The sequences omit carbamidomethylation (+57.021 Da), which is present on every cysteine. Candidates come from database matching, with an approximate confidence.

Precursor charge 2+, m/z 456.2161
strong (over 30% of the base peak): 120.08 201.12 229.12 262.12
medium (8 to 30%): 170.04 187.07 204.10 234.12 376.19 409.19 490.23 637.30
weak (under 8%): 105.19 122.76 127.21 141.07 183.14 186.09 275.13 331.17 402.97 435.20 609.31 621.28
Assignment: DLFNFANA - 0.99
Formula: C42H58N10O13
Monoisotopic mass: 910.4185 Da
Mass error: -0.9 ppm
Intensity explained: 85%
Measured neutral mass: 910.418 Da
Cleavage: one end was not made by the enzyme
Fragment annotation: imm(F) = 120.08, y2-H2O = 186.09, y2-NH3 = 187.07, a2 = 201.12, y2 = 204.10, b2 = 229.12, FN-CO internal = 234.12, FN internal = 262.12, y3 = 275.13, b3 = 376.19, FNF internal = 409.19, b4 = 490.23, a5 = 609.31, b5 = 637.30

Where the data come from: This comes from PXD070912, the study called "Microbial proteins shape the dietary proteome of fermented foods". Sample details: material: tempeh; extract: SDS lysate, S-Trap tryptic peptides. Enzyme used for proteolysis: trypsin. Precursors were fragmented using HCD; instrument: Orbitrap Exploris 480.